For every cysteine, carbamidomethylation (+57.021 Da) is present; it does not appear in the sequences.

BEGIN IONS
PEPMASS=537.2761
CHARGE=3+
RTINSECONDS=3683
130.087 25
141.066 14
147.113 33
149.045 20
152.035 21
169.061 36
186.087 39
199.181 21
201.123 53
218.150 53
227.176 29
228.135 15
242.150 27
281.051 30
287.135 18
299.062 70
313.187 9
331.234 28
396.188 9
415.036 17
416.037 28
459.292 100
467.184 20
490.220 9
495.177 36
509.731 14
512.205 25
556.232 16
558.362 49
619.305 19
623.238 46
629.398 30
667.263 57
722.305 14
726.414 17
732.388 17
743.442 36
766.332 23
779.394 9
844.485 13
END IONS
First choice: GQTVEQVTNAVGALAK plus an aluminium ion in place of three protons (+23.958 Da), site not determined
Probability correct: 90%
Protein's organism: Mus musculus; Measured neutral mass: 1608.806 Da
Interpreted peaks:
130.087 y1-NH3
147.113 y1
169.061 b2-NH3
186.087 b2
201.123 y2-NH3
218.150 y2
228.135 internal QV
242.150 internal GAL
287.135 b3
313.187 internal GALA
331.234 y3
459.292 y5
558.362 y6
629.398 y7
667.263 b6
726.414 y8-NH3
743.442 y8
766.332 b7
844.485 y9

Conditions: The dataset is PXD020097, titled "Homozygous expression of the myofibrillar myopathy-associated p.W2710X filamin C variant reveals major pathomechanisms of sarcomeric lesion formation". The sample was sourced from Mus musculus. Sample conditions: material: soleus muscle fiber sarcoplasm, laser-microdissected; extract: tryptic digest. Peptides were generated by digestion with trypsin. Data acquired on Q Exactive.